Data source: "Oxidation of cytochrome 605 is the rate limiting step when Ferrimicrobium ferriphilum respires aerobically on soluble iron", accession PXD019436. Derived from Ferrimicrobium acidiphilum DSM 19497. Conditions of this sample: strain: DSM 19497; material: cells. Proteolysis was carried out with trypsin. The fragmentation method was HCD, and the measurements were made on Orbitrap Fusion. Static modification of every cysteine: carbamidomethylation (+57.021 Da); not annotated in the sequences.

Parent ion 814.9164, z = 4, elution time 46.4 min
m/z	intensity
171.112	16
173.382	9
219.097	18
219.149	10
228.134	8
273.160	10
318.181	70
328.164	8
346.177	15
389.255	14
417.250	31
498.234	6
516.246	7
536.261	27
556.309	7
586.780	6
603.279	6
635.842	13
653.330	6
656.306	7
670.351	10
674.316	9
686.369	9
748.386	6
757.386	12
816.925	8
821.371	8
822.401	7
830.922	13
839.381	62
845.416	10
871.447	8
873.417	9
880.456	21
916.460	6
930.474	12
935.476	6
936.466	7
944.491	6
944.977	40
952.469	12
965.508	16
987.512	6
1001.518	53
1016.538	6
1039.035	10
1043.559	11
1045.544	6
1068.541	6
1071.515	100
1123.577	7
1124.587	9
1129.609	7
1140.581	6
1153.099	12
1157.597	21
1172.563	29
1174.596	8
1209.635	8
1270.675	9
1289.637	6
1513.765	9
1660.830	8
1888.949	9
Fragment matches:
219.097  y2
839.381  y8
952.469  y9
171.112  b2
318.181  b3
417.250  b4
1289.637  b13
965.508  b19++
1039.035  b20++
1153.099  b22++
1209.635  b23++
821.371  y8-H2O
1172.563  b12-H2O
389.255  a4
328.164  internal PFT-H2O
346.177  internal PFT
Rank 1: AVFVPNASYSGPVKPSLSQFVELPFTSTSAE
P(correct): 0.90
Molecular formula: C150H226N34O47; Error: +0.8 ppm; Observed mass: 3255.636 Da; Peptide ends: one end was not made by the enzyme